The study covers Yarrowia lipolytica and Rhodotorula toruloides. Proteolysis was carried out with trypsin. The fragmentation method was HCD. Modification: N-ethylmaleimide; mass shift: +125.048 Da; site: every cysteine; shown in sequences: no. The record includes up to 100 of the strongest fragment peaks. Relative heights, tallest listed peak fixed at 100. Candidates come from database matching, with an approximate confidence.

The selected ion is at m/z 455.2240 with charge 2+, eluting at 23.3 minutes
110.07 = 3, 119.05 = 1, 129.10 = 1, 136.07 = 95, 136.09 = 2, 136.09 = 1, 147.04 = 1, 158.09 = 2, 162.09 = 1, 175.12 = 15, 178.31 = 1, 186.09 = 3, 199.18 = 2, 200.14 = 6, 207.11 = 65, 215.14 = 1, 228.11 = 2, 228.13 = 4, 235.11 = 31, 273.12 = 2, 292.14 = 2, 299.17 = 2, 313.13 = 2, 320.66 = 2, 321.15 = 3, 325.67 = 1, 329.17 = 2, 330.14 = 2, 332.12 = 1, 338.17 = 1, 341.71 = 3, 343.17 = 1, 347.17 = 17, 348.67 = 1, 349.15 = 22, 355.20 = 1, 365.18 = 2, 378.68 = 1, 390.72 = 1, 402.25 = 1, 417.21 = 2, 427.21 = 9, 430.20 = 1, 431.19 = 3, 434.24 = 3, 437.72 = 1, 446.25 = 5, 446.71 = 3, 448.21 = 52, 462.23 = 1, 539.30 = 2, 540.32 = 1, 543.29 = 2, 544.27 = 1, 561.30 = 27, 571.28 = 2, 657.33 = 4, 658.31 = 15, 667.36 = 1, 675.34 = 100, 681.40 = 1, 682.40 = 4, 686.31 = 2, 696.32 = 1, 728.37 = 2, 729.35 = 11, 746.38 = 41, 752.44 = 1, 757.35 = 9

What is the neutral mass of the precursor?
908.433 Da, found by subtracting 1.00728 from the m/z and multiplying the difference by 2.

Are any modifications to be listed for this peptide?
Nope.

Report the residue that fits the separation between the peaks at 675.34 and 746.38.
Difference 71.04, in line with alanine (A) (residue mass 71.04).

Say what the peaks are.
{"y1+ +R": 175.12, "y4+ +GSE": 448.21, "y5+ +L": 561.30, "y6+ +N": 675.34, "y6++": 338.17, "y7+ +A": 746.38, "b2+ +YA": 235.11, "b3+ +N": 349.15, "b4+ +L": 462.23, "y1-NH3+": 158.09, "y4-H2O+": 430.20, "y4-NH3+": 431.19, "y5-H2O+": 543.29, "y5-NH3+": 544.27, "y6-H2O+": 657.33, "y6-NH3+": 658.31, "y6-H2O++": 329.17, "y7-H2O+": 728.37, "y7-NH3+": 729.35, "y7-NH3++": 365.18, "b3-NH3+": 332.12, "a2+": 207.11, "a4+": 434.24, "prec-NH3++": 446.71, "int(AN)": 186.09, "int(NL-CO)": 200.14, "int(NL)": 228.13, "int(ANL)": 299.17, "immonium Y": 136.07}

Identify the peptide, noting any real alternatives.
  YANLGSER (prob. 0.99)

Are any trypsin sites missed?
No missed sites.